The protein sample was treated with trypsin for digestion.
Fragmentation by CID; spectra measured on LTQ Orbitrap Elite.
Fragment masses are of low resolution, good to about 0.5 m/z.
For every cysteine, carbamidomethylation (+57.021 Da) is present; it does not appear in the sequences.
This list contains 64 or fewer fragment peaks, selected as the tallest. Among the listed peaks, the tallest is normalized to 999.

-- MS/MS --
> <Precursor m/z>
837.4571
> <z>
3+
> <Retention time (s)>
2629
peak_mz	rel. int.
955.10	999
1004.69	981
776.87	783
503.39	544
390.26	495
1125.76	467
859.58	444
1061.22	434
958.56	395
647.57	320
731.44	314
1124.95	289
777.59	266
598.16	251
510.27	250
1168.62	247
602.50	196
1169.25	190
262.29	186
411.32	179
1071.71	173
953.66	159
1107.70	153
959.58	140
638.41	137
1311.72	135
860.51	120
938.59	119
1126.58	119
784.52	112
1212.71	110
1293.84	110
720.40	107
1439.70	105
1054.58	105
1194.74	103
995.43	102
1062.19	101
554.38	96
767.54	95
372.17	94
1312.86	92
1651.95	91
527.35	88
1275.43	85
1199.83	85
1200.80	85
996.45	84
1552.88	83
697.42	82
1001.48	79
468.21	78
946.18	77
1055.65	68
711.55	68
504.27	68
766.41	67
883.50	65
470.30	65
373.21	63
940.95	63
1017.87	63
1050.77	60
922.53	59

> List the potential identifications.
PTLVVQEGETASVQLVQEVLQSR (confidence 0.99)

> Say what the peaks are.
{"955.10": "b(18)(2+)", "1004.69": "b(19)(2+)", "776.87": "b(15)(2+)", "503.39": "y(4)", "390.26": "y(3)", "859.58": "y(7)", "1061.22": "b(20)(2+)", "958.56": "y(8)", "647.57": "b(13)-H2O(2+)", "731.44": "y(6)", "598.16": "b(12)-H2O(2+)", "510.27": "b(5)", "1168.62": "b(22)(2+)", "602.50": "y(5)", "262.29": "y(2)", "411.32": "b(4)", "1071.71": "y(9)", "953.66": "b(9)", "1107.70": "b(11)-H2O", "959.58": "y(8) iso1", "638.41": "b(6)", "1311.72": "b(13)", "860.51": "y(7) iso1", "1212.71": "b(12)", "1439.70": "b(14)", "1054.58": "b(10)", "554.38": "b(11)-H2O(2+)", "767.54": "b(7)", "1312.86": "b(13) iso1", "1651.95": "b(16)", "1199.83": "y(10)", "1552.88": "b(15)", "1001.48": "y(18)(2+)", "946.18": "b(18)-H2O(2+)", "1055.65": "b(10) iso1", "711.55": "b(14)-H2O(2+)", "504.27": "y(4) iso1", "1050.77": "y(19)(2+)"}

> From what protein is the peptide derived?
Bifunctional pilus assembly protein PilQ/type II secretion pathway protein D (pilQ, A0A5M3T0T7, Limnospira platensis), residues 604 to 626.

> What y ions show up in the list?
y2, y3, y4, y5, y6, y7, y8, y9, y10, y18 and y19.

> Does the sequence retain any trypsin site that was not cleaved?
Zero.